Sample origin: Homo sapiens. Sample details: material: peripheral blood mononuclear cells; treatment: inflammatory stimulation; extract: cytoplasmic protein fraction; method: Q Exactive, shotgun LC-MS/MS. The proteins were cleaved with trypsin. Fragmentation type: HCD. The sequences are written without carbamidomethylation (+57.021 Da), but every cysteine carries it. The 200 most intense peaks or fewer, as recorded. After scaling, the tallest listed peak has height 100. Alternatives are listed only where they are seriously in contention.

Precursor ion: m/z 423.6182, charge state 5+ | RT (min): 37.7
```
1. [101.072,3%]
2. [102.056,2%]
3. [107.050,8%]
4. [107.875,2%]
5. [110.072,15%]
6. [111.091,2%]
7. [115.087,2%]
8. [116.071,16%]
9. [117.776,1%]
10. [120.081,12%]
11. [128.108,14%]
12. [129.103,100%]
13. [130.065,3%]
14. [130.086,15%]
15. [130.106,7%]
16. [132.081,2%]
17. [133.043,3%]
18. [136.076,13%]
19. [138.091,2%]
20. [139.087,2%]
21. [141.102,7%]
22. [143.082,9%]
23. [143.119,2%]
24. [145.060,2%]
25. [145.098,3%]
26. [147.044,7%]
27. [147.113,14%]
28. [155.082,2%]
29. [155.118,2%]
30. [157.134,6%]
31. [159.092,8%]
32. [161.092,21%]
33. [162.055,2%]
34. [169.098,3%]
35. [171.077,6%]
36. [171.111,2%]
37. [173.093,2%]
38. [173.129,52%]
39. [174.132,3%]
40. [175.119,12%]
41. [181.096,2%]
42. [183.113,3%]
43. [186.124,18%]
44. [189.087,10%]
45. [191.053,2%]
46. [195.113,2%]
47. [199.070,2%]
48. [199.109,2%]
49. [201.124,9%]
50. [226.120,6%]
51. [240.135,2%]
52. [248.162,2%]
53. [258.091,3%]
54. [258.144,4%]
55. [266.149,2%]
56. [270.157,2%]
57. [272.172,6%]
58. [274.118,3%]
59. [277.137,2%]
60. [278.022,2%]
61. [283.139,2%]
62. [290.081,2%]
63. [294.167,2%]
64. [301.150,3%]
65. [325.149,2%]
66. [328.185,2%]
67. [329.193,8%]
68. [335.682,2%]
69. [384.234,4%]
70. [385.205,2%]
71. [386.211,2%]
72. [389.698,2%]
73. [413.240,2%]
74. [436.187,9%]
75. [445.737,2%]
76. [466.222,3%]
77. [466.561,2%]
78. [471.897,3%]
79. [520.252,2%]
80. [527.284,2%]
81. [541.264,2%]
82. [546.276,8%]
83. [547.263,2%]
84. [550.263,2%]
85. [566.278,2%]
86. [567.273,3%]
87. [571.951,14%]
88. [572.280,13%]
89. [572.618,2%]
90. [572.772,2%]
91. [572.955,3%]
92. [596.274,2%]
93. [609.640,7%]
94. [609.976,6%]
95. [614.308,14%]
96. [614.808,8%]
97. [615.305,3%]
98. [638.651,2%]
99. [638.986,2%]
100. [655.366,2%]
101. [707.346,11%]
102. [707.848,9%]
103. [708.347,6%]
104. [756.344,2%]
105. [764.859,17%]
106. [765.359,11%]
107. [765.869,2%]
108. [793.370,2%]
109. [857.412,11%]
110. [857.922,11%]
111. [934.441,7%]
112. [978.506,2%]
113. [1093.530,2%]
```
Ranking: {"VTSLGKDWHRPCLKCEK": "99%"}
PTMs: only the fixed ones
Precursor error: -0.7 ppm
Share of listed intensity explained: 57%
Bond coverage: 9 of 16
Taxon: Homo sapiens
Precursor neutral mass: 2113.055 Da
Fragment ions:
- imm(E), 102.056
- imm(H), 110.072
- y1-H2O, 129.103
- y2-NH3++, 130.065
- y1-NH3, 130.086
- y1-H2O M+1, 130.106
- imm(C(cam)), 133.043
- y1, 147.113
- imm(W), 159.092
- a2, 173.129
- a2 M+1, 174.132
- b2-H2O, 183.113
- b2, 201.124
- y2-H2O, 258.144
- GKD internal, 301.150
- y3, 436.187
- y10+++, 471.897
- y4-H2O, 546.276
- y4-NH3, 547.263
- y13+++, 571.951
- y13+++ M+1, 572.280
- y13+++ M+2, 572.618
- y13+++ M+3, 572.955
- y14+++, 609.640
- y14+++ M+1, 609.976
- y9++, 614.308
- y9++ M+1, 614.808
- y9++ M+2, 615.305
- y15+++, 638.651
- y15+++ M+1, 638.986
- y10++, 707.346
- y10++ M+1, 707.848
- y10++ M+2, 708.347
- y11-NH3++, 756.344
- y11++, 764.859
- y11++ M+1, 765.359
- y13++, 857.412
- y7, 934.441